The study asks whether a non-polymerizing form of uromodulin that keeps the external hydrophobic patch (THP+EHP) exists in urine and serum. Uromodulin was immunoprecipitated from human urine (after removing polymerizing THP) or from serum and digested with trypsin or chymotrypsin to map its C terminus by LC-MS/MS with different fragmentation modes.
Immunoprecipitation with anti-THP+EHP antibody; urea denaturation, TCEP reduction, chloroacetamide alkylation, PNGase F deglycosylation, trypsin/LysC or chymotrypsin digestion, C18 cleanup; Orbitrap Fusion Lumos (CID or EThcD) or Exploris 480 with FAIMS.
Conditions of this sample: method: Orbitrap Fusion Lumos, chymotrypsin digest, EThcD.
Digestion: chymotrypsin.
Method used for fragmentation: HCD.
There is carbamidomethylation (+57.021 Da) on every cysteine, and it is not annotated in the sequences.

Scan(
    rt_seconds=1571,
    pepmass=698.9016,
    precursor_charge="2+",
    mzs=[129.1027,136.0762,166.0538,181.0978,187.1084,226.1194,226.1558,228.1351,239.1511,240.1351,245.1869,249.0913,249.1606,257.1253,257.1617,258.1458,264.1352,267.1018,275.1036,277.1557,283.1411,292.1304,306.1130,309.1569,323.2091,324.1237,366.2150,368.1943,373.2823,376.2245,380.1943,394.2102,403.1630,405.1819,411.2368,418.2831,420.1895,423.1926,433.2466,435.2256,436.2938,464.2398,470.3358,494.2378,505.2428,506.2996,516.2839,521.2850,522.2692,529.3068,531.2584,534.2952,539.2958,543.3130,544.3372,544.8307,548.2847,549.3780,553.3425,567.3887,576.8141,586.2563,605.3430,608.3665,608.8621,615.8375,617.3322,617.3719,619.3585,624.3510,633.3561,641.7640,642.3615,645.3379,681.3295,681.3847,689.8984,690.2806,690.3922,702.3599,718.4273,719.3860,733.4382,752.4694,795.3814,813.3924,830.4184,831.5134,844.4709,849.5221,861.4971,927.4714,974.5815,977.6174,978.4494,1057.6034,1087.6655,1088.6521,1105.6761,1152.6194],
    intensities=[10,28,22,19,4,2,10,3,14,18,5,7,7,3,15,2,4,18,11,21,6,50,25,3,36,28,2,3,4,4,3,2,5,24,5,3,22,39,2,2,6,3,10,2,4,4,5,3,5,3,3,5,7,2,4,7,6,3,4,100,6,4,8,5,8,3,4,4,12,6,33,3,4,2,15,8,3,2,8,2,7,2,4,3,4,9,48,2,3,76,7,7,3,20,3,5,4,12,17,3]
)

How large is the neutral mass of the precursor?
1395.789 Da, obtained as 2 × (m/z − 1.00728).

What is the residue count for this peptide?
The peptide is 12 residues long.

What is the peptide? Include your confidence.
1) YQQKPGQPPKLL: 99%

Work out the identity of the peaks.
136.08 immonium Y; 226.12 int. QP; 226.16 int. KP; 245.19 y2; 257.13 int. QQ; 257.16 int. QK; 264.14 a2; 275.10 b2-NH3; 283.14 int. PGQ; 292.13 b2; 323.21 int. PPK; 373.28 y3; 380.19 int. PGQP; 403.16 b3-NH3; 411.24 int. QKPG; 420.19 b3; 436.29 int. PPKL; 464.24 b8²⁺; 470.34 y4; 531.26 b4-NH3; 544.83 y10-NH3²⁺; 548.28 b4; 553.34 y10²⁺; 567.39 y5; 576.81 b10²⁺; 605.34 int. PGQPPK; 608.86 y11-NH3²⁺; 617.37 y11²⁺; 624.35 b11-H2O²⁺; 633.36 b11²⁺; 645.34 b5; 689.90 parent-H2O²⁺; 690.39 parent-NH3²⁺; 702.36 b6; 752.47 y7; 813.39 b7-NH3; 830.42 b7; 849.52 y8; 927.47 b8; 977.62 y9; 1088.65 y10-NH3; 1105.68 y10; 1152.62 b10

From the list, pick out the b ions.
b2, b3, b4, b5, b6, b7, b8, b10 and b11.